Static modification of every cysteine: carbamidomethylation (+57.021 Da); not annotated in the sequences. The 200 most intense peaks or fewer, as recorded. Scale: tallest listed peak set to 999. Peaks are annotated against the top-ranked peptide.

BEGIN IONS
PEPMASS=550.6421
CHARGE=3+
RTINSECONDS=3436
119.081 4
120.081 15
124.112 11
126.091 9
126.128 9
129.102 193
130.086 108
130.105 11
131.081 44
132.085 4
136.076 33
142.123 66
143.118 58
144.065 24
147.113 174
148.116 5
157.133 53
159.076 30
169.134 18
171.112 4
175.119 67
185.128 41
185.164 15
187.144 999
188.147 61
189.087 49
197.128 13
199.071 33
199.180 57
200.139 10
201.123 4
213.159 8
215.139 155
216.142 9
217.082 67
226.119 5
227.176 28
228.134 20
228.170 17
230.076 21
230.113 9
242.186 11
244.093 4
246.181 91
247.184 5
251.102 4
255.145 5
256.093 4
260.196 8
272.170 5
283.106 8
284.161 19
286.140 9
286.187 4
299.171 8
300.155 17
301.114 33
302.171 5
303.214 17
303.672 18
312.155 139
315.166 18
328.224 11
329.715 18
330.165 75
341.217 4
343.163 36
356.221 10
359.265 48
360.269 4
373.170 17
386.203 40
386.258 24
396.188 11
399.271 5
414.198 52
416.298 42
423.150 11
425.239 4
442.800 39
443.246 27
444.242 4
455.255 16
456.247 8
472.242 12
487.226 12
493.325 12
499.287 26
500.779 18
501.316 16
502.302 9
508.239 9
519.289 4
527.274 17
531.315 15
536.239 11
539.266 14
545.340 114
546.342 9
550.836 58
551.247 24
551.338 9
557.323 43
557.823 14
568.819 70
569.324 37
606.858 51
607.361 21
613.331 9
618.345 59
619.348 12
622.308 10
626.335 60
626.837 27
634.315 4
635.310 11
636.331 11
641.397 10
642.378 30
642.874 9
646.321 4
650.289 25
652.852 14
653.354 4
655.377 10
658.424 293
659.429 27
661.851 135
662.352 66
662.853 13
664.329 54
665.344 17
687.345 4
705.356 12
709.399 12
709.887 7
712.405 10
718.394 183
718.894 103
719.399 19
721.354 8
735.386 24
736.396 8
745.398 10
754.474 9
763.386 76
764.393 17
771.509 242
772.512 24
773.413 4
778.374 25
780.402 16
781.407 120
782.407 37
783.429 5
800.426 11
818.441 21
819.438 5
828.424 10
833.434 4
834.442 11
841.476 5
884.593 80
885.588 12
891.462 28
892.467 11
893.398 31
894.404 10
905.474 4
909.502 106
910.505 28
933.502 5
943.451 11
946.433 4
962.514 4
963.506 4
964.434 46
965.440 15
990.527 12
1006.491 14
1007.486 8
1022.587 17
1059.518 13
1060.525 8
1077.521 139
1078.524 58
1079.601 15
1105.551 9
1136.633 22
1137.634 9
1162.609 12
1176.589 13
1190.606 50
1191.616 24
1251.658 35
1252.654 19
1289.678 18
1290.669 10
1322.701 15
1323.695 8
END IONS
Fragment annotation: 147.113 y1 | 246.181 y2 | 359.265 y3 | 531.315 y5 | 618.345 y6 | 781.407 y7 | 909.502 y8 | 455.255 y8++ | 1022.587 y9 | 1079.601 y10 | 1136.633 y11 | 568.819 y11++ | 1251.658 y12 | 626.335 y12++ | 1322.701 y13 | 661.851 y13++ | 718.394 y14++ | 215.139 b2 | 328.224 b3 | 129.102 y1-H2O | 130.086 y1-NH3 | 228.170 y2-H2O | 652.852 y13-H2O++ | 709.887 y14-NH3++ | 197.128 b2-H2O | 187.144 a2 | 143.118 internal GI-CO | 157.133 internal IA-CO | 171.112 internal GI | 185.128 internal IA | 185.164 internal IV-CO | 199.180 internal II-CO | 213.159 internal IV | 227.176 internal II | 228.134 internal GGI | 230.076 internal DGG | 242.186 internal IK | 244.093 internal ADG | 251.102 internal YS | 286.140 internal GDI | 300.155 internal IAD | 301.114 internal ADGG | 343.163 internal DGGI | 373.170 internal SGDI | 423.150 internal YSGD | 136.076 immonium Y | 130.105 y1-H2O isotope | 148.116 y1 isotope | 188.147 a2 isotope | 216.142 b2 isotope | 247.184 y2 isotope | 360.269 y3 isotope | 569.324 y11++ isotope | 619.348 y6 isotope | 626.837 y12++ isotope | 653.354 y13-H2O++ isotope | 662.352 y13++ isotope | 662.853 y13++ 2nd isotope | 718.894 y14++ isotope | 719.399 y14++ 2nd isotope | 782.407 y7 isotope | 910.505 y8 isotope | 1137.634 y11 isotope | 1252.654 y12 isotope | 1323.695 y13 isotope
Best candidate: TIIADGGIKYSGDIVK [confident]
Bonds covered: 13 of 15

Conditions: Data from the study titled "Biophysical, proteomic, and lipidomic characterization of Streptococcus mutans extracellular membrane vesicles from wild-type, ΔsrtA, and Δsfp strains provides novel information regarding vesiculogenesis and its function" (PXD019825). The sample originates from Streptococcus mutans serotype C. Sample details: material: cytoplasmic membrane; medium: Terleckyj defined medium; genotype: wild type. Cleaved with trypsin. Mass spectrometer used: Q Exactive HF.